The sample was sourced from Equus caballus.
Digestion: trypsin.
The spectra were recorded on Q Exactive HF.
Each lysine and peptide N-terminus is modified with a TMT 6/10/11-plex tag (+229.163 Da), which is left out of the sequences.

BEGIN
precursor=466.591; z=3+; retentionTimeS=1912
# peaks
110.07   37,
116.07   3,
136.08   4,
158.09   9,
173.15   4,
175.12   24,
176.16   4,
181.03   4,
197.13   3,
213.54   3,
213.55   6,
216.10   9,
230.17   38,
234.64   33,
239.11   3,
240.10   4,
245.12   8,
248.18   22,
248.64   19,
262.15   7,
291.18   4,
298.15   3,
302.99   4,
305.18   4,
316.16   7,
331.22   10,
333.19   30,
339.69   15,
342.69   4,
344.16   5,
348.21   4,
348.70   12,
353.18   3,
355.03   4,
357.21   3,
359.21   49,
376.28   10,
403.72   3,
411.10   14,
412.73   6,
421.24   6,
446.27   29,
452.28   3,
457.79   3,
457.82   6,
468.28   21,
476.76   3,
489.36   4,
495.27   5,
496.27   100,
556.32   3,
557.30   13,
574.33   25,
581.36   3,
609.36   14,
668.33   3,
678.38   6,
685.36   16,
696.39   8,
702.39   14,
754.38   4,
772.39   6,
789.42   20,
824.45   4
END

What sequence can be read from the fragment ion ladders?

The precursor sits at m/z 466.591 with charge 3+, so the neutral mass is 1396.751 Da.

y-ion ladder, read starting at the C-terminus, from H2O plus a proton (19.018):
y1 175.12: +156.10 = R
y2 262.15: +87.03 = S
y3 333.19: +71.04 = A
y4 446.27: +113.08 = L/I
y5 574.33: +128.06 = Q
y6 702.39: +128.06 = Q
y7 789.42: +87.03 = S
From the final y ion to the whole peptide (MH+): 608.34 = a gap (residues unknown)

From a start of one proton (1.007), the b ions read from the N-terminal end:
b1 359.21: +358.20 = E with the terminal +229.16
b2 496.27: +137.06 = H
b3 609.36: +113.09 = L/I
b4 696.39: +87.03 = S
b5 824.45: +128.06 = Q

Peptide: EHLSQQIASR | calculated mass: 1396.763 Da. The ladders do not distinguish L from I.

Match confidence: secure
Fragment assignments: 496.27 = b(2); 359.21 = b(1); 230.17 = whole tag; 110.07 = imm(H); 333.19 = y(3); 446.27 = y(4); 574.33 = y(5); 175.12 = y(1); 468.28 = a(2); 789.42 = y(7); 248.64 = b(2)++; 685.36 = y(6)-NH3; 339.69 = b(4)-H2O++; 702.39 = y(6); 609.36 = b(3); 557.30 = y(5)-NH3; 348.70 = b(4)++; 331.22 = a(1); 158.09 = y(1)-NH3; 216.10 = int SQ; 245.12 = y(2)-NH3; 696.39 = b(4); 262.15 = y(2); 316.16 = y(3)-NH3; 678.38 = b(4)-H2O; 772.39 = y(7)-NH3; 412.73 = b(5)++; 344.16 = int SQQ; 305.18 = b(3)++; 824.45 = b(5); 342.69 = y(6)-H2O++; 556.32 = y(5)-H2O; 581.36 = a(3); 403.72 = b(5)-H2O++; 476.76 = b(6)++